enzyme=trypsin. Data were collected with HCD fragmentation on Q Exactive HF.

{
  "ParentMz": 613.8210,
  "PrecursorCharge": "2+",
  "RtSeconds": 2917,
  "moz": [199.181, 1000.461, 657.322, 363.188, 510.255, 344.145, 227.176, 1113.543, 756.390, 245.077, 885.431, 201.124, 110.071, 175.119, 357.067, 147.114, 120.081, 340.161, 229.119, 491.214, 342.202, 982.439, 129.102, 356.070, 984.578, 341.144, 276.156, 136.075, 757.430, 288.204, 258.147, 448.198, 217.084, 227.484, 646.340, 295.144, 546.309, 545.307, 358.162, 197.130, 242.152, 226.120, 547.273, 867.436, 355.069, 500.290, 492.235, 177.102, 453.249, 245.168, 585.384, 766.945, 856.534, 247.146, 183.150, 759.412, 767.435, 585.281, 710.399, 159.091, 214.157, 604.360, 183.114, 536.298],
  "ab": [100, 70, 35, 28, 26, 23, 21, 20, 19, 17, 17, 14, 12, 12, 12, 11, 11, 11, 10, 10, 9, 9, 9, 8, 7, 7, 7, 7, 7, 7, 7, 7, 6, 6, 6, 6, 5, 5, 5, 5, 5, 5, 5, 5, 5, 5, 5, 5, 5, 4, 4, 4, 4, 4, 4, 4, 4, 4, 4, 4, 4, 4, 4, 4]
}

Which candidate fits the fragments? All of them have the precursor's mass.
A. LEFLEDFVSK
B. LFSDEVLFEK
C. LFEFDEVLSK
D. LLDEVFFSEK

Candidate D. Looking at matched b and y ions, we get 2 for A, 4 for B, 2 for C and 11 for D.

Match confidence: very strong
Matched peaks:
mz,ion
199.18,a2
1000.46,y8
657.32,y5
363.19,y3
510.26,y4
344.15,DEV internal
227.18,b2
1113.54,y9
756.39,y6
245.08,DE internal
885.43,y7
201.12,LD-CO internal
147.11,y1
120.08,immonium F
229.12,LD internal
491.21,DEVF internal
342.20,b3
982.44,y8-H2O
129.10,y1-H2O
276.16,y2
258.15,y2-H2O
295.14,FF internal
358.16,LDE internal
867.44,y7-H2O
247.15,VF internal